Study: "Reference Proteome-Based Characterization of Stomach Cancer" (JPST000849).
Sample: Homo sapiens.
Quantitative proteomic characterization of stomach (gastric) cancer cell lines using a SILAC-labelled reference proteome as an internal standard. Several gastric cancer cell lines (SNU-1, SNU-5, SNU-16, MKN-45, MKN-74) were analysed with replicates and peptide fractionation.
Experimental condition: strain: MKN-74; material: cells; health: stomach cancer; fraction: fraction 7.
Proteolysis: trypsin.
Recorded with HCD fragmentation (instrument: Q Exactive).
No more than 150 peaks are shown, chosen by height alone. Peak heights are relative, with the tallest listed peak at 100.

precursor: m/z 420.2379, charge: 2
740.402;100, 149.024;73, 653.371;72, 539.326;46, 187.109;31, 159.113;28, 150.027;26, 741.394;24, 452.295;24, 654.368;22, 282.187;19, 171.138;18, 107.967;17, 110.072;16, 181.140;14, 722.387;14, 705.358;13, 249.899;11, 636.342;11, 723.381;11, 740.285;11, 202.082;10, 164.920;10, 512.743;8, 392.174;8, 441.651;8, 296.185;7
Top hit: VSNSGITR[Label:13C(6)], probability 99%
Error: +1.0 ppm | Share of listed intensity explained: 62% | Bonds covered: 6 of 7 | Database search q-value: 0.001 | Source protein: T-complex protein 1 subunit delta (CCT4, P50991) | Location: 233-240 | Species: Homo sapiens
What each peak is: 181.140 y1, 282.187 y2, 452.295 y4, 539.326 y5, 653.371 y6, 740.402 y7, 187.109 b2, 636.342 y6-NH3, 722.387 y7-H2O, 723.381 y7-NH3, 159.113 a2, 202.082 int. SN, 654.368 y6 13C